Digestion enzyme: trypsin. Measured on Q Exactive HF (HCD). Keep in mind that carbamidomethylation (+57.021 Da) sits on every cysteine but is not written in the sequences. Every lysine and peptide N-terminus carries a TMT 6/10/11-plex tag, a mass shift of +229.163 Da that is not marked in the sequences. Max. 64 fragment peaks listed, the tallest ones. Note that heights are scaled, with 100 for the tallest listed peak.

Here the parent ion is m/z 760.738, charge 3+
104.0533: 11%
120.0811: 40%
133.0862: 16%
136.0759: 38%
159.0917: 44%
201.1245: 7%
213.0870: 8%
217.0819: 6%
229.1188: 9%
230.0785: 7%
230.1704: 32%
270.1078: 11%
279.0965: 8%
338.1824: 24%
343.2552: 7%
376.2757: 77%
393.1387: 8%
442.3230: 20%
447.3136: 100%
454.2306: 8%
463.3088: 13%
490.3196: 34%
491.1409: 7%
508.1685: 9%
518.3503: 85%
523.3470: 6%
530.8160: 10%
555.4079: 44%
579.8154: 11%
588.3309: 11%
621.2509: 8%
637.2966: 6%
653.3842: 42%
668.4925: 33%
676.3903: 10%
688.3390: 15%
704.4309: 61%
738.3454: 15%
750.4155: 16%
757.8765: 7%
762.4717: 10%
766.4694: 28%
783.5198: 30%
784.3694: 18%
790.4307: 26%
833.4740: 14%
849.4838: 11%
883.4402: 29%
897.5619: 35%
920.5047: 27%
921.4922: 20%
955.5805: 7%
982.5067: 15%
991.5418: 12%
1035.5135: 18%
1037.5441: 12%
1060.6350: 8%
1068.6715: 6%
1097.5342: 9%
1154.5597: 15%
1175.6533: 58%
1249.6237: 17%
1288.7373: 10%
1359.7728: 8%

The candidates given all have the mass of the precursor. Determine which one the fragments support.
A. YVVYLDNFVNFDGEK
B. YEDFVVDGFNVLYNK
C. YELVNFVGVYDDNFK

Choose B, YEDFVVDGFNVLYNK.

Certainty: near certain
Fragment assignments: {"376.2757": "y1", "490.3196": "y2", "653.3842": "y3", "766.4694": "y4", "637.2966": "b3", "784.3694": "b4", "883.4402": "b5", "982.5067": "b6", "1097.5342": "b7", "1154.5597": "b8", "120.0811": "Imm-F", "136.0759": "Imm-Y", "230.1704": "cleaved tag"}
Likely co-fragmented peptide: LVILDNYDLASEWAAK/3 at m/z 760.43, with b2 442.3230, y2 447.3136, y3 518.3503, b3 555.4079, b4 668.4925, y4 704.4309, b5 783.5198, y5 833.4740, b6 897.5619, y6 920.5047, y7 991.5418, b8 1175.6533, b9 1288.7373, b10 1359.7728